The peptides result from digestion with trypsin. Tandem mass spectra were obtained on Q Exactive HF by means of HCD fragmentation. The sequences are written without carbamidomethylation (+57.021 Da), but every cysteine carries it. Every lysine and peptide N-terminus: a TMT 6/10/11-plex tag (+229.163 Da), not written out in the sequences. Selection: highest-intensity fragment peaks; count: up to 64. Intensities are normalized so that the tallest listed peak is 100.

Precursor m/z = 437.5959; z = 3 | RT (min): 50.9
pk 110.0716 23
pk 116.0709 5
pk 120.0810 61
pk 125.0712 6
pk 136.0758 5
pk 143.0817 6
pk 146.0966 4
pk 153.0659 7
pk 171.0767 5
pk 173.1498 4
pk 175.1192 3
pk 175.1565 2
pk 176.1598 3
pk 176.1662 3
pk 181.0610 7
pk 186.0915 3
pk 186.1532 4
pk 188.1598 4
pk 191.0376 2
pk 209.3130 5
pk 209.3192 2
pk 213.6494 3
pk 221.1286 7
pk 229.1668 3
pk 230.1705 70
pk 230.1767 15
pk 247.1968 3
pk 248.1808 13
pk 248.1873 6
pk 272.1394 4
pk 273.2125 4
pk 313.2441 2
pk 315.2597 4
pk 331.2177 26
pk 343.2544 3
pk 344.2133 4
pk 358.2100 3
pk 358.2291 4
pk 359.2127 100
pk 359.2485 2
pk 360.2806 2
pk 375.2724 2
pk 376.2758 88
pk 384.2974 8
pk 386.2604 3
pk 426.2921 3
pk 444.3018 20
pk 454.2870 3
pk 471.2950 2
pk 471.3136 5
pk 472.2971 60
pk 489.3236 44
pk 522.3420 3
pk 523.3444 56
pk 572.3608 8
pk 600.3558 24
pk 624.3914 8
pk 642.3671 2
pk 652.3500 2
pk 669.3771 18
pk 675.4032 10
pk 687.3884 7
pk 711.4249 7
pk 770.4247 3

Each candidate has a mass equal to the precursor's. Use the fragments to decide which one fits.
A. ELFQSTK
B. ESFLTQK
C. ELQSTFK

Answer: C, ELQSTFK.

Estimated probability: 0.99
Fragment matches: 359.2127 = b1; 376.2758 = y1; 230.1705 = cleaved tag; 120.0810 = Imm-F; 472.2971 = b2; 523.3444 = y2; 331.2177 = a1; 600.3558 = b3; 444.3018 = a2; 669.3771 = b4-H2O; 572.3608 = a3; 624.3914 = y3; 711.4249 = y4; 687.3884 = b4; 770.4247 = b5-H2O; 454.2870 = b2-H2O; 359.2485 = y1-NH3